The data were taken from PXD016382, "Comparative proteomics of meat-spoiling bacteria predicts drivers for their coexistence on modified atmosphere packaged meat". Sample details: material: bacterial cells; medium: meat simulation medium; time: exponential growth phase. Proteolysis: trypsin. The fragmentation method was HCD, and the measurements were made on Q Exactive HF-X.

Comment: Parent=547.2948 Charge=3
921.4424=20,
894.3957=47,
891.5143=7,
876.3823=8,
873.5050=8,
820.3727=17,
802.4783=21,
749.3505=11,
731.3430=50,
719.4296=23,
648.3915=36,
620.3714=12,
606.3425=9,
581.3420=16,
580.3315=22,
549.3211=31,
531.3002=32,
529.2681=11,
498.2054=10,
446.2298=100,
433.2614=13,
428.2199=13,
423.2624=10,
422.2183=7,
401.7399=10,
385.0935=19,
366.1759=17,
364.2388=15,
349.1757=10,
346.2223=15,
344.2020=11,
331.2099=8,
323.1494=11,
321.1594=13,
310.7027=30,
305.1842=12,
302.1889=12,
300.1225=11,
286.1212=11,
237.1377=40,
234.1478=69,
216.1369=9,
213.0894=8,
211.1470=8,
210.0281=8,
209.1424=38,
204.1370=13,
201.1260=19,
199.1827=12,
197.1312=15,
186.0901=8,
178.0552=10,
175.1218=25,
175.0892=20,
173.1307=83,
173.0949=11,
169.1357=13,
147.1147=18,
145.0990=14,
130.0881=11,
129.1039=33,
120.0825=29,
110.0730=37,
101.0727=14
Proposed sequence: LLHGQVATAW[Oxidation]TPDSK (75%)
Precursor neutral mass: 1638.863 Da
Fragment ions: 446.2298 is y4, 234.1478 is y2, 731.3430 is y6-18, 110.0730 is immonium H, 648.3915 is b6, 129.1039 is y1-18, 549.3211 is b5, 719.4296 is b7, 175.0892 is y3^2, 921.4424 is y8, 147.1147 is y1, 366.1759 is y6-18^2, 364.2388 is b3, 101.0727 is immonium Q, 145.0990 is internal AT-28, 428.2199 is y4-18, 199.1827 is a2, 749.3505 is y6, 173.0949 is internal AT, 323.1494 is internal HGQ, 300.1225 is internal PDS, 130.0881 is y1-17, 529.2681 is y5-18, 401.7399 is b8-18^2, 349.1757 is y3, 216.1369 is y2-18, 213.0894 is internal PD, 186.0901 is internal GQ, 873.5050 is b9-18, 422.2183 is internal HGQV, 891.5143 is b9